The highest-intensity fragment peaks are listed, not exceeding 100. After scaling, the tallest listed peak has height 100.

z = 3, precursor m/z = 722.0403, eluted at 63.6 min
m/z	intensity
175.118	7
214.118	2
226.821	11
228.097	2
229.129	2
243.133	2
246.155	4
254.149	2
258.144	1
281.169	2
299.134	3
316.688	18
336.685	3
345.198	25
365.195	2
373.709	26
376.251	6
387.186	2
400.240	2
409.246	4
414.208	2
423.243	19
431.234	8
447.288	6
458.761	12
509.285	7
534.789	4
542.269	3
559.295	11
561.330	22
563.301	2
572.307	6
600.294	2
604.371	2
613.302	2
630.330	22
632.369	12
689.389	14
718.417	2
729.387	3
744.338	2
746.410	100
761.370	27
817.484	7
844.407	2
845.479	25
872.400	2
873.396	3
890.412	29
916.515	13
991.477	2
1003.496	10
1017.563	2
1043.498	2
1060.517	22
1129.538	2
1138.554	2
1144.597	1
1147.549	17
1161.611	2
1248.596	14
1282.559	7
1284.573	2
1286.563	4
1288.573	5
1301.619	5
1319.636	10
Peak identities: y1 175.12 | y2 246.16 | y4 431.23 | y5 559.30 | y6 630.33 | y7 761.37 | y8 890.41 | y9 1003.50 | y10 1060.52 | y11 1147.55 | y12 1248.60 | y13 1319.64 | b1 376.25 | b2 447.29 | b3 561.33 | b4 632.37 | b5 689.39 | b6 746.41 | b7 845.48 | b8 916.52 | b9 1017.56 | b11 1161.61 | y2-NH3 229.13 | y4-NH3 414.21 | y5-NH3 542.27 | y6-NH3 613.30 | y7-NH3 744.34 | y8-H2O 872.40 | y10-NH3 1043.50 | y11-H2O 1129.54 | y13-H2O 1301.62 | b6-NH3 729.39 | b11-NH3 1144.60 | a4 604.37 | a6 718.42 | a7 817.48 | internal GGV 214.12 | internal LE 243.13 | internal SGL 258.14 | internal SGLE 387.19
Peptide matches:
#1 (tmtpro)-AANAGGVATSGLEMAQNAAR, very high, 99%
Mods: a TMTpro tag on the N-terminus; Monoisotopic mass: 2163.1027 Da; Intensity explained: 71%; Bonds covered: 18 of 19; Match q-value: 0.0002

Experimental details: Cleavage enzyme: trypsin. Tandem mass spectra were obtained on Orbitrap Fusion Lumos.